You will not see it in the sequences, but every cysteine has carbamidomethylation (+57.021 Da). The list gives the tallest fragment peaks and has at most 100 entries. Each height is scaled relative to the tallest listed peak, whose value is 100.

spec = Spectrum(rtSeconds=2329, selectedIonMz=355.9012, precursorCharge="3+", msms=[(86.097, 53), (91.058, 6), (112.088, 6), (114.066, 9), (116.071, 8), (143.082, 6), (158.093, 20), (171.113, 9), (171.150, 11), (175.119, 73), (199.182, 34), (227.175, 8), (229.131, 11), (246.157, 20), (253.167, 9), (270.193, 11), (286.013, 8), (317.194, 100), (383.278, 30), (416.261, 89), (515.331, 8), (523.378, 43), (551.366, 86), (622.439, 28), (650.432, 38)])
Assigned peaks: 175.12: y1 +R | 246.16: y2 +A | 317.19: y3 +A | 416.26: y4 +V | 515.33: y5 +V | 270.19: b2 +LR | 383.28: b3 +L | 551.37: b5 +PA | 650.43: b6 +V | 158.09: y1-NH3 | 229.13: y2-NH3 | 253.17: b2-NH3 | 622.44: a6 | 143.08: internal-AA | 171.11: internal-AV | 86.10: Imm-L/I | 112.09: Imm-R-NH3
Putative IDs: {"LRLPAVVAAR": "99%"}
Modifications: none
Calculated mass: 1064.6818 Da
Explained intensity: 83%
Cleavages seen: 7 of 9
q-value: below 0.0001

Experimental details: Species of origin: Microbacterium sp. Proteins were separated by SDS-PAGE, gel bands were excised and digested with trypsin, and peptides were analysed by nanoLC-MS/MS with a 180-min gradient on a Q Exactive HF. Experimental condition: strain: HG3. Proteins were digested with trypsin. MS instrument: Q Exactive HF.